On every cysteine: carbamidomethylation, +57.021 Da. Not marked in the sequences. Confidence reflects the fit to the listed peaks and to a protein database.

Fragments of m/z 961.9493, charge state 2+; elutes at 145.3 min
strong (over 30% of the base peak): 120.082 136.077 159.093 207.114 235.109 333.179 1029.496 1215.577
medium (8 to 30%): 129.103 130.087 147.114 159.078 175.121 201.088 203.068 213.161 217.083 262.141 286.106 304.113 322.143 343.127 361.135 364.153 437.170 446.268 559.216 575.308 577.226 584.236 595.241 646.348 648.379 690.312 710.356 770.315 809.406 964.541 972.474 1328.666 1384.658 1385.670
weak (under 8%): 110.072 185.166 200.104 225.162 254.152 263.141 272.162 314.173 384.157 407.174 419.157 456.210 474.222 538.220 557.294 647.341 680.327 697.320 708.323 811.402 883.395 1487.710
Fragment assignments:
* 120.082 = imm F
* 129.103 = y1-H2O+
* 130.087 = y1-NH3+
* 136.077 = imm Y
* 147.114 = y1+
* 159.078 = int(TG)
* 159.093 = imm W
* 201.088 = int(AE)
* 203.068 = int(SD)
* 207.114 = a2+
* 217.083 = int(DT)
* 235.109 = b2+
* 254.152 = int(TGI-H2O)
* 262.141 = y2+
* 272.162 = int(TGI)
* 314.173 = int(AEI)
* 322.143 = b3+
* 333.179 = y3+
* 361.135 = int(SDTG)
* 364.153 = int(YAE)
* 384.157 = int(GYY)
* 407.174 = int(WGY)
* 419.157 = b4-H2O+
* 437.170 = b4+
* 446.268 = y4+
* 538.220 = b5+
* 557.294 = y5-H2O+
* 575.308 = y5+
* 577.226 = b6-H2O+
* 595.241 = b6+
* 646.348 = y6+
* 680.327 = a7+
* 690.312 = b7-H2O+
* 708.323 = b7+
* 809.406 = y7+
* 972.474 = y8+
* 1029.496 = y9+
* 1215.577 = y10+
* 1328.666 = y11+
* 1385.670 = y12+
Peptide call: SFSDTGIWGYYAEIADK
Probability: 99%
Calculated mass: 1921.8734 Da; Intensity explained: 79%; Backbone bonds with an ion: 15 of 16; Taxon: Candida albicans; Order not fixed by the main ion series: S1-F2

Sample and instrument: The sample was obtained from Candida albicans. Experimental condition: material: isolated mitochondria; extract: FASP trypsin digest. Digestion protease: trypsin. Spectra were acquired by HCD fragmentation; the instrument was LTQ Orbitrap Elite.